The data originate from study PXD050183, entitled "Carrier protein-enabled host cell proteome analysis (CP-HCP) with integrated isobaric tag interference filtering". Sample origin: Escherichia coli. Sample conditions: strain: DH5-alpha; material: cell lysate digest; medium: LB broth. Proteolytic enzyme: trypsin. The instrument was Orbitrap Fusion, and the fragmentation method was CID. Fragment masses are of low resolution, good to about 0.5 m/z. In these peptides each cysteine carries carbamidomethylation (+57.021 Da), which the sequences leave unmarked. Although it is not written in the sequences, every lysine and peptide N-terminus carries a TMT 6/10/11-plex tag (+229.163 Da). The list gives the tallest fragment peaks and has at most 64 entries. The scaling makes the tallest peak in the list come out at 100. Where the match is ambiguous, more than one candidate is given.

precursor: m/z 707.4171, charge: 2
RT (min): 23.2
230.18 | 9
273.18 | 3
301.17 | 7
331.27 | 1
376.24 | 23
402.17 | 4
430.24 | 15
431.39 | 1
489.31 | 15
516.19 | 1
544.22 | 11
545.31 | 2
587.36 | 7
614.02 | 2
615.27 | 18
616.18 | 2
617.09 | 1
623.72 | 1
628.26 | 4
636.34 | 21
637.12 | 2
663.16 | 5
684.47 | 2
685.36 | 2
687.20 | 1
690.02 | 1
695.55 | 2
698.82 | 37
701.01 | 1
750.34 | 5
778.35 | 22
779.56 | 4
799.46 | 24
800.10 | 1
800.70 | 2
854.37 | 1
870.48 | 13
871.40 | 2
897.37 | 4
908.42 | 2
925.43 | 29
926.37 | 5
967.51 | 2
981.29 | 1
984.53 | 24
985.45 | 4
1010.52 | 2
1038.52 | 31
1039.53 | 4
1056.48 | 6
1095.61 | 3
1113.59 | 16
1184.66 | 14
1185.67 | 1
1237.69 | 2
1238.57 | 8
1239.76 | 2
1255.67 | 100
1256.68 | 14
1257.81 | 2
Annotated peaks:
273.18,a1
301.17,b1
376.24,y1
402.17,a2
430.24,b2
431.39,b2 isotope
489.31,y2
544.22,b3
545.31,b3 isotope
587.36,a4
615.27,b4
616.18,b4 isotope
636.34,y3
698.82,precursor-H2O++
750.34,a5
778.35,b5
799.46,y4
870.48,y5
871.40,y5 isotope
897.37,a6
908.42,b6-NH3
925.43,b6
926.37,b6 isotope
967.51,y6-NH3
984.53,y6
985.45,y6 isotope
1010.52,a7
1038.52,b7
1039.53,b7 isotope
1095.61,y7-H2O
1113.59,y7
Ranked matches:
#1 AENAYFIK (99%)
Mods: only the fixed ones; Elemental formula: C61[13C]8H106N12[15N]2O17; Monoisotopic mass: 1412.8069 Da; Intensity explained: 64%; Bond coverage: 7 of 7; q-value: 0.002; Protein match: Tryptophanase (tnaA, Q8XB34); Observed mass: 1412.820 Da; Order taken from the database: none